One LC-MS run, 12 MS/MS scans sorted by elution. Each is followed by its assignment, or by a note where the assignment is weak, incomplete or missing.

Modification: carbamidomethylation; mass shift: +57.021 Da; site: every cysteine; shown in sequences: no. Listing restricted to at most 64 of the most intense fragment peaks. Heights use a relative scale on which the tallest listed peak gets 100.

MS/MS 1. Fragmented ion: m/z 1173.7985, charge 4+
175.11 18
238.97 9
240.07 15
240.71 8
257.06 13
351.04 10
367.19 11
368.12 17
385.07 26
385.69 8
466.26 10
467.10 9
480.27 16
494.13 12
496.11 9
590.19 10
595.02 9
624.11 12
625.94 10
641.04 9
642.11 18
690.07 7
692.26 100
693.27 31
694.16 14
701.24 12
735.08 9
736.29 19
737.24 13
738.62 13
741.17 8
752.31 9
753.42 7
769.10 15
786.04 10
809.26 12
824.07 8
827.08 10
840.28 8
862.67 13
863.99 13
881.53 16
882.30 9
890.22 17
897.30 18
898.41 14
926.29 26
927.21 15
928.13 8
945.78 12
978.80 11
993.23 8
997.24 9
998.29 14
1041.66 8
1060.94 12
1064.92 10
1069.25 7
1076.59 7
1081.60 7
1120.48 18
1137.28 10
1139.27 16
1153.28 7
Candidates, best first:
1. HTQIQQQQQQQQQQQQQQQQQQQQQQQQAAASM[+15.9949]PEYQR, probability 90%
Protein match: SANT domain protein SMRTER (Smr, Q9U4I2)
Protein positions: 208-245
Organism: Drosophila melanogaster
Fragment assignments: 692.26 y5, 693.27 y5 isotope, 926.29 y7, 736.29 b6, 1120.48 b9, 175.11 y1, 1139.27 y10, 480.27 b4, 927.21 y7 isotope, 367.19 b3, 466.26 y3, 590.19 b5-H2O, 997.24 y8, 238.97 b2, 595.02 y4, 240.71 b4 2+

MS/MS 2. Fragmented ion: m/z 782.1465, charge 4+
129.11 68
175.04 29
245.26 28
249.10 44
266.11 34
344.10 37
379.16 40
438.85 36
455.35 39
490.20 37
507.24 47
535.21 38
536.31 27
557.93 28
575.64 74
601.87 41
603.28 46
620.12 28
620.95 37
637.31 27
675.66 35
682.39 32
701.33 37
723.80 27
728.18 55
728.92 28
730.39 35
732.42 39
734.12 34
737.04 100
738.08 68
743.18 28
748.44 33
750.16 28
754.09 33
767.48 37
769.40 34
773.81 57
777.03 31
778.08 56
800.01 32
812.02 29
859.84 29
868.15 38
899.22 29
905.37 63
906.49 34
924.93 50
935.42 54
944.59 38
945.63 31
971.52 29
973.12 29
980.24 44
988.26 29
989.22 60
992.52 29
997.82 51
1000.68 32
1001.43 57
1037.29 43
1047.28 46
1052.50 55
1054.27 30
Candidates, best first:
1. QHLQLQQQQQQQHPPEPFGGQQPYKK, probability 99%
Protein match: Smrter, isoform G (Smr, M9PGZ8)
Protein positions: 524-549
Organism: Drosophila melanogaster
Fragment assignments: 737.04 y13 2+, 905.37 y8, 989.22 b16 2+, 1052.50 y9, 997.82 y17 2+, 507.24 b4, 379.16 b3, 535.21 y4, 438.85 b7 2+, 730.39 b6-H2O, 906.49 y8 isotope, 266.11 b2, 748.44 b6, 245.26 b4-H2O 2+, 557.93 b9-H2O 2+

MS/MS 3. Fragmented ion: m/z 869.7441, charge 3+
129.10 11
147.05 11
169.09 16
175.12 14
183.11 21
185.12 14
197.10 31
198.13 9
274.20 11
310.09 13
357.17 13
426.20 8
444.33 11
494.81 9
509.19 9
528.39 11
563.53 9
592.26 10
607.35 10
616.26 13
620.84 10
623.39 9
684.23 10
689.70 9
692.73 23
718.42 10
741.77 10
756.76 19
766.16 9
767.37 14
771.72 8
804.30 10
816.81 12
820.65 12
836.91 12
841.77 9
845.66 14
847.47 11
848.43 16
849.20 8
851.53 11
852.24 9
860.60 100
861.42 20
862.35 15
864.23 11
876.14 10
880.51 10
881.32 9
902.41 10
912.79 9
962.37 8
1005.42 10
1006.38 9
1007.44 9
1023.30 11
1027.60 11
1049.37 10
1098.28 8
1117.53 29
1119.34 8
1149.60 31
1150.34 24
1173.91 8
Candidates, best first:
1. VPLPM[+15.9949]SYHGGAGGGSSSSDFQQSPLK, probability 99%
Fragment assignments: 197.10 b2, 1149.60 y23 2+, 692.73 b15 2+, 169.09 a2, 357.17 y3, 310.09 b3, 836.91 y25 3+, 129.10 y1-H2O, 847.47 y7, 1027.60 y21 2+, 444.33 y4, 528.39 b10 2+, 147.05 y1, 620.84 b13 2+, 902.41 y19 2+, 804.30 b7, 741.77 y15 2+, 1049.37 y9, 592.26 b12 2+, 962.37 y8, 426.20 y4-H2O

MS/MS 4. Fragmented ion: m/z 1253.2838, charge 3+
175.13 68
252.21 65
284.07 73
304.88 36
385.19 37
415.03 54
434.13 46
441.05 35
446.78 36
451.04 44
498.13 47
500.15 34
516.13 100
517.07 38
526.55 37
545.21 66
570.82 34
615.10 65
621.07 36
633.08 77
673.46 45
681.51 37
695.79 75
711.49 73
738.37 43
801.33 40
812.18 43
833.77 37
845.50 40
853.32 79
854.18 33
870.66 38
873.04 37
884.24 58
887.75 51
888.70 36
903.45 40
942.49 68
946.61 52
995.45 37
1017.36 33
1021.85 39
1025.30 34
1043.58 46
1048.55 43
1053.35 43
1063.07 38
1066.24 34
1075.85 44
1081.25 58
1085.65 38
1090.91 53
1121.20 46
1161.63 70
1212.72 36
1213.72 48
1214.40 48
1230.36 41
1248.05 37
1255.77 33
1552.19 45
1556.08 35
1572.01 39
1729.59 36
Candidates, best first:
1. TPADMVQQLTQQQQQQQQQVHQQQVQQQELR, probability 90%
Protein match: histone acetyltransferase (nej, M9MS40)
Protein positions: 700-730
Organism: Drosophila melanogaster
Fragment assignments: 516.13 b5, 711.49 y11 2+, 175.13 y1, 545.21 y4, 615.10 b6, 1081.25 y17 2+, 673.46 y5, 801.33 y6, 517.07 b5 isotope, 1085.65 b10, 385.19 b4, 1017.36 y16 2+

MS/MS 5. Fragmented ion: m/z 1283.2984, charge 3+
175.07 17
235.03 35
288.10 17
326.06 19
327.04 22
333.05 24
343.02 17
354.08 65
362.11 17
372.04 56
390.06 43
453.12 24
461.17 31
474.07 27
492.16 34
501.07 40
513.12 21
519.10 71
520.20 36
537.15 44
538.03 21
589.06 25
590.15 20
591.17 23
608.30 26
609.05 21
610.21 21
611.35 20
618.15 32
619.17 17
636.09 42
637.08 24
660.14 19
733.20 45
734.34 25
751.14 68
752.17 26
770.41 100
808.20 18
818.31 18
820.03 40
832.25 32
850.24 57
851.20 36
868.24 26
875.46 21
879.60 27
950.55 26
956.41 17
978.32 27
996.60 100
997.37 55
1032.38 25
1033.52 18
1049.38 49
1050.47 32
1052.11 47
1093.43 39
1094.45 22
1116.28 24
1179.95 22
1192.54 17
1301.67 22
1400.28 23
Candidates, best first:
1. SGSSAFVDVQAPTPQQQQPQQVPHLVGSTQMQQGTR, probability 90%
Fragment assignments: 770.41 y14 2+, 996.60 y18 2+, 519.10 b6-H2O or y9 2+, 751.14 b8, 850.24 b9, 372.04 b5-H2O, 1049.38 b11, 733.20 b8-H2O, 537.15 b6, 390.06 b5, 636.09 b7, 820.03 y15 2+, 1093.43 y10, 851.20 b9 isotope, 832.25 b9-H2O, 1050.47 b11 isotope, 618.15 b7-H2O, 461.17 y4, 978.32 b10, 752.17 b8 isotope, 734.34 b8-H2O isotope, 1032.38 b11-NH3 or b20-H2O 2+, 333.05 y3, 1400.28 y25 2+, 1094.45 y10 isotope, 1179.95 y21-NH3 2+ or y21-H2O 2+, 538.03 b6 isotope, 1192.54 y11, 175.07 y1, 362.11 a5

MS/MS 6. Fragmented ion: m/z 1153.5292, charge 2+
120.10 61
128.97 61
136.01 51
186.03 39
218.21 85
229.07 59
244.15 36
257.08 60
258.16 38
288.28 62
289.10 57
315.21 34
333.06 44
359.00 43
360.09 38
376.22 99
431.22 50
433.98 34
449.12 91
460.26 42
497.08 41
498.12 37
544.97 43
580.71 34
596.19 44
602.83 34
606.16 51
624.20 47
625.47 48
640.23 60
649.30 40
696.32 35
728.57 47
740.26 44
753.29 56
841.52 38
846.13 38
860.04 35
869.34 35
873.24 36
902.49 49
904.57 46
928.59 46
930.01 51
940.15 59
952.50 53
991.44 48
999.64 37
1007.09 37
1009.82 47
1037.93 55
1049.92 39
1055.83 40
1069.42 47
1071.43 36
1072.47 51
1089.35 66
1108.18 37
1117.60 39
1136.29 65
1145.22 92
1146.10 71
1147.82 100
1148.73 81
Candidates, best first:
1. GAGAFGYFEVTHDITQYCAAK, probability 99%
Protein match: Catalase (Cat, P17336)
Protein positions: 76-96
Organism: Drosophila melanogaster
Fragment assignments: 449.12 y4, 218.21 y2, 128.97 b2, 120.10 immonium F, 257.08 b4, 753.29 b8-H2O, 606.16 b7-H2O, 136.01 immonium Y, 624.20 b7, 1069.42 y9, 740.26 y6, 186.03 b3

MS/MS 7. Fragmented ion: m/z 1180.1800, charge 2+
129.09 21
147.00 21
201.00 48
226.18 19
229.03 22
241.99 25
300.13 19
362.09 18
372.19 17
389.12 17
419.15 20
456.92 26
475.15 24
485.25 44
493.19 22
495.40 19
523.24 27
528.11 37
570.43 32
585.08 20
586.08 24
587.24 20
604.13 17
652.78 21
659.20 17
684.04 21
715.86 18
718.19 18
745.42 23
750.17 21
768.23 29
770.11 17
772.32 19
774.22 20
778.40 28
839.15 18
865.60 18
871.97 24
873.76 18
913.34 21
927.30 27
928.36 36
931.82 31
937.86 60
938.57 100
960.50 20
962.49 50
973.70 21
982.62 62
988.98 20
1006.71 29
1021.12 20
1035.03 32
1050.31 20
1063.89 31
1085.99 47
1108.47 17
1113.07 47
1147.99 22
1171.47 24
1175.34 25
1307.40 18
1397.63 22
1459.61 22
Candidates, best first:
1. SFLHPPVPIVAAPAPPPPSQIVK, probability 90%
Protein match: Uncharacterized protein, isoform B (Dmel\CG10600, B7YZX6)
Protein positions: 1248-1270
Organism: Drosophila melanogaster
Fragment assignments: 937.86 y19 2+, 962.49 y9, 485.25 b4, 1006.71 y20 2+, 768.23 y7, 778.40 b7, 1171.47 prec-H2O 2+, 229.03 y2-NH3, 1397.63 b14, 129.09 y1-H2O, 147.00 y1, 960.50 a9, 865.60 y8

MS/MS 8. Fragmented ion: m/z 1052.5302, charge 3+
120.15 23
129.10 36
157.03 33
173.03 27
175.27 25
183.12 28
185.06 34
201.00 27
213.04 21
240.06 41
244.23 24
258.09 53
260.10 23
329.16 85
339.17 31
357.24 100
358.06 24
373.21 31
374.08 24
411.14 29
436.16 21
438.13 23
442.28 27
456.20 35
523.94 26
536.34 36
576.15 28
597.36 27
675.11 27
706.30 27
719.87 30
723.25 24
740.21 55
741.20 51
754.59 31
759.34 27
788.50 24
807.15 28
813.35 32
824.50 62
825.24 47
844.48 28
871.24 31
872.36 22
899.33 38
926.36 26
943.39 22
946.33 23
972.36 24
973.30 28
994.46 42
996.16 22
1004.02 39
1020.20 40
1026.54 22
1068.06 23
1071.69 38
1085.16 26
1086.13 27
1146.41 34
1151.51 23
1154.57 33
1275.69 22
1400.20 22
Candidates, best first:
1. VTGVVLDSGDGVTHAVPIYEGFAMPHSIMR, probability 90%
Protein match: Actin-related protein 1 (Arp1, P45889)
Protein positions: 153-182
Organism: Drosophila melanogaster
Fragment assignments: 357.24 b4, 740.21 y6, 258.09 b3, 994.46 b29 3+, 240.06 b3-H2O, 456.20 b5, 1146.41 y10, 157.03 y1-H2O, 871.24 y7, 754.59 b16 2+, 339.17 b4-H2O, 183.12 b2-H2O, 201.00 b2, 173.03 a2, 175.27 y1, 723.25 y6-NH3, 972.36 a11, 358.06 b4 isotope, 120.15 immonium F, 438.13 b5-H2O, 872.36 y7 isotope, 943.39 b10, 1275.69 y11, 1400.20 y26 2+, 436.16 y7 2+

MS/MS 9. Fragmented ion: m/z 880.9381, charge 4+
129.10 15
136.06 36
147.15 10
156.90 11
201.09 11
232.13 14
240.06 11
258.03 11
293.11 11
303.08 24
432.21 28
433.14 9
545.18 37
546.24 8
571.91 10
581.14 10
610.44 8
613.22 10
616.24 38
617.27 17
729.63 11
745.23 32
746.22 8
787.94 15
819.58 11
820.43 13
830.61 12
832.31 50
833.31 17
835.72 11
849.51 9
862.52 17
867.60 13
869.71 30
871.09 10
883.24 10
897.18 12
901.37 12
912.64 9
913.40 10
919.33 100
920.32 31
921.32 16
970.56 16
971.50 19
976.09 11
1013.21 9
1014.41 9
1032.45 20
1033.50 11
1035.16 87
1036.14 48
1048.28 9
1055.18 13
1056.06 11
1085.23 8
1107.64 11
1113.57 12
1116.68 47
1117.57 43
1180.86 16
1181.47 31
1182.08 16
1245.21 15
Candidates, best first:
1. KKATVEDFPLCVHLVSDEYEQLSSEALEAGR, probability 99%
Protein match: Large ribosomal subunit protein uL16 (RpL10, O61231)
Protein positions: 39-69
Organism: Drosophila melanogaster
Fragment assignments: 919.33 y9, 1035.16 b18 2+, 832.31 y8, 1116.68 y20 2+ or b19 2+, 616.24 y6, 545.18 y5, 136.06 immonium Y, 745.23 y7, 1181.47 b20 2+, 920.32 y9 isotope, 869.71 b15 2+, 432.21 y4, 303.08 y3, 1032.45 y10, 833.31 y8 isotope, 617.27 y6 isotope, 970.56 b17 2+, 1245.21 b21 2+, 129.10 b2 2+, 787.94 b20 3+, 232.13 y2, 901.37 b8-H2O or y9-H2O, 1033.50 y10 isotope, 240.06 b2-NH3, 1107.64 b19-H2O 2+ or y20-H2O 2+, 913.40 b16 2+, 1014.41 y10-H2O, 433.14 y4 isotope, 746.22 y7 isotope, 546.24 y5 isotope

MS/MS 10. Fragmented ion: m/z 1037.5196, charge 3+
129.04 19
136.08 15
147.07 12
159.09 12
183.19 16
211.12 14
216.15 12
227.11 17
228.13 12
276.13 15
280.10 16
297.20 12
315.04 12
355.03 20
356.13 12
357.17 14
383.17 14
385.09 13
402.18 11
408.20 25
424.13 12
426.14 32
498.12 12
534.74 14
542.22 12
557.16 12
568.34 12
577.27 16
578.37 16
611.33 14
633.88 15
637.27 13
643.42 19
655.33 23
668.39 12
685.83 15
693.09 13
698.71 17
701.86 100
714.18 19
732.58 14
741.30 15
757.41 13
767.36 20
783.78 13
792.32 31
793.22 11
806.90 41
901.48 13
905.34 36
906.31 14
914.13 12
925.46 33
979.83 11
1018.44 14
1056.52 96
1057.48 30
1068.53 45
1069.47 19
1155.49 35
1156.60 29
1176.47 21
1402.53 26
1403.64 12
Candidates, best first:
1. TSSASGSSSTSSSATAGVASGGGISPASVAAAVAALK, probability 60%
Fragment assignments: 1068.53 y12, 1155.49 y13, 1156.60 y13 isotope, 129.04 y1-H2O, 643.42 y7, 1069.47 y12 isotope, 714.18 y8, 276.13 b3, 534.74 y12 2+, 783.78 b19-H2O 2+, 757.41 b18 2+, 385.09 y4-NH3, 147.07 y1, 402.18 y4

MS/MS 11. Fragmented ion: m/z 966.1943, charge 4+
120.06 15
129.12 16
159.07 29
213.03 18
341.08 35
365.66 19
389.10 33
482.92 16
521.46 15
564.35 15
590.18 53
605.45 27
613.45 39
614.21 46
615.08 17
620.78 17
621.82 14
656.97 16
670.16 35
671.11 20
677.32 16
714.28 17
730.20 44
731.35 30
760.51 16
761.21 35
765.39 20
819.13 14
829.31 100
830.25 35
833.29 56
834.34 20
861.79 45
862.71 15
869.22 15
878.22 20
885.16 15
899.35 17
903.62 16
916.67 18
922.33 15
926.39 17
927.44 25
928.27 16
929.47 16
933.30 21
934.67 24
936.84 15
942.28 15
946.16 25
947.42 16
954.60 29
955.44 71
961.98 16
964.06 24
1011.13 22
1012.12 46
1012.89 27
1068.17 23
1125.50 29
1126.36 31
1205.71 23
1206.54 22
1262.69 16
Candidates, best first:
1. IM[+15.9949]RPTDVPDQGLLCDLLWSDPDKDTMGWGENDR, probability 99%
Fragment assignments: 829.31 b7, 833.29 y7, 590.18 y5, 614.21 b11 2+, 861.79 y15 2+, 730.20 b6, 830.25 b7 isotope, 670.16 b12 2+, 761.21 y13 2+, 389.10 a3, 159.07 immonium W, 1125.50 y19 2+, 1068.17 y18 2+, 1205.71 y20 2+, 933.30 b24 3+, 834.34 y7 isotope, 365.66 b6 2+, 926.39 b8, 961.98 prec-H2O 4+, 521.46 b9 2+

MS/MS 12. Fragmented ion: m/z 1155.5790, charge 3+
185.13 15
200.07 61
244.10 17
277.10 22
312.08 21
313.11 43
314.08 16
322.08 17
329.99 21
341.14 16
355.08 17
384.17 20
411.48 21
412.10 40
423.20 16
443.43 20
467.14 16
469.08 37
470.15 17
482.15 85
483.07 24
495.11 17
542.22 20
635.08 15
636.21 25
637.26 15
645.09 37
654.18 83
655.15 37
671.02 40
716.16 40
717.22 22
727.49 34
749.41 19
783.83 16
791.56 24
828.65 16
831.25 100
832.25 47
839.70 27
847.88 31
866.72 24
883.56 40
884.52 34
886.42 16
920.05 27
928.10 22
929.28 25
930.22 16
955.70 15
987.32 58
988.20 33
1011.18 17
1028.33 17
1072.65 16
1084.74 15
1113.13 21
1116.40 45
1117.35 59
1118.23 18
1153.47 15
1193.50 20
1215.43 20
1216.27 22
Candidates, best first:
1. AQIVGGGAPEIEM[+15.9949]ALQLAALAQTVEGVDAYCFR, probability 90%
Protein match: T-complex protein 1 subunit delta (CCT4, Q9VK69)
Protein positions: 413-445
Organism: Drosophila melanogaster
Fragment assignments: 831.25 y6, 482.15 y3, 654.18 b8, 200.07 b2, 987.32 y8, 832.25 y6 isotope, 1116.40 y9, 313.11 b3, 412.10 b4, 883.56 b18 2+, 716.16 y5, 469.08 b5, 645.09 y4, 655.15 b8 isotope, 988.20 y8 isotope, 847.88 b17 2+, 636.21 b8-H2O, 483.07 y3 isotope, 791.56 b16 2+, 717.22 y5 isotope, 1215.43 y10, 384.17 a4, 322.08 y2, 1011.18 b21 2+, 886.42 y16 2+

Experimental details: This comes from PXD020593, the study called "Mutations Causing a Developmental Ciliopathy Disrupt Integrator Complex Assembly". Species in the dataset: Drosophila melanogaster and Homo sapiens. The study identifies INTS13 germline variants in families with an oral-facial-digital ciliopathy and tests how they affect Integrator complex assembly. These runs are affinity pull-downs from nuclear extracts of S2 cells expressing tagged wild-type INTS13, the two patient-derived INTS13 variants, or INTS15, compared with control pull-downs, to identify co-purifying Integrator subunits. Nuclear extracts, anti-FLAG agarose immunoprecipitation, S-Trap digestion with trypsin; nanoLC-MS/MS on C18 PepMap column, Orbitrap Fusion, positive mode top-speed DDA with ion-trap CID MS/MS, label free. The sample: strain: S2. The protease used was trypsin. These spectra were measured on Orbitrap Fusion. MS2 resolution: low (0.5 m/z tolerance).